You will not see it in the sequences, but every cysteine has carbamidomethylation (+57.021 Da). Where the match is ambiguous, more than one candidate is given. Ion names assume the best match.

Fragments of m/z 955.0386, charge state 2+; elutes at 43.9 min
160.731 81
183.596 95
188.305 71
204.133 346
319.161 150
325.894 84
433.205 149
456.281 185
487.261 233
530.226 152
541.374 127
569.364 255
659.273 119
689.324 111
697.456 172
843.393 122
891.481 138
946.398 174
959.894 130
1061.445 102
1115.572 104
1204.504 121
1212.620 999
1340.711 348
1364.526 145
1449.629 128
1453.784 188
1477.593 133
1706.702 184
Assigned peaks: y4 = 487.261, y10 = 1115.572, y11 = 1212.620, y12 = 1340.711, y13 = 1453.784, b4 = 456.281, b5 = 569.364, b6 = 697.456, a5 = 541.374
Match: KVEVIKPLVAETDTPNR - 90%
Mods: none
Elemental formula: C84H145N23O27
Theoretical neutral mass: 1908.0680 Da
Error: -2.8 ppm
Explained intensity: 49%
Bond coverage: 5 of 16
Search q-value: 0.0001
Protein: 3-hydroxy-3-methylglutaryl-coenzyme A reductase (HMGCR, P04035)
Position in protein: 396-412
Observed mass: 1908.063 Da

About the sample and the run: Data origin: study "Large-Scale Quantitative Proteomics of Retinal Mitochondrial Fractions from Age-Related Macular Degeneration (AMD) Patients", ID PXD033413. The sample was prepared from Homo sapiens. Conditions of this sample: material: retinal pigment epithelium, organelle-enriched fraction; clinical group: early AMD (Minnesota Grading System stage 2). Peptides were generated by digestion with trypsin. Spectra from Orbitrap Fusion Lumos.